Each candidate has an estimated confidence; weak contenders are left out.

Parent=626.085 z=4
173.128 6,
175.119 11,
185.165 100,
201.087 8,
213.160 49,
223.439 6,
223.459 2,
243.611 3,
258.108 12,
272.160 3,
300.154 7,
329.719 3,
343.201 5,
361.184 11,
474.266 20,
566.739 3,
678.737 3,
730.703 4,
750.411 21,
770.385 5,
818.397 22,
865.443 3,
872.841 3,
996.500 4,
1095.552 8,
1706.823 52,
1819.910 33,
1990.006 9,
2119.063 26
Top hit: LVVAEGLIAHGRGEAYDYLIGER - 99%
Modified residues: none | Bond coverage: 12 of 22 | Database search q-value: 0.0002 | Order taken from the database: L1-V2, G6-L7, H10-Y16, Y18-L19, G21-E22
Identified fragments:
- a2, 185.165
- y15, 1706.823
- b2, 213.160
- y16, 1819.910
- y19, 2119.063
- y14++, 818.397
- y6, 750.411
- y4, 474.266
- internal-AEG, 258.108
- y1, 175.119
- y3, 361.184
- y18, 1990.006
- y20++, 1095.552
- internal-AE, 201.087
- internal-VAE, 300.154
- y20+++, 730.703
- y7, 865.443

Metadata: Organism of origin: Nitrososphaera viennensis EN76. Biomass filtered, bead-beating lysis, TRIzol protein extraction, methanol/acetone wash, in-solution Lys-C/trypsin digestion, desalting; 0.5 µg peptides on EASY-Spray C18, label-free DDA HCD on Q Exactive Plus. Digestion was done with trypsin. Source instrument: Q Exactive Plus. Processing: isotope clusters collapsed and converted to charge 1; other peaks left as measured.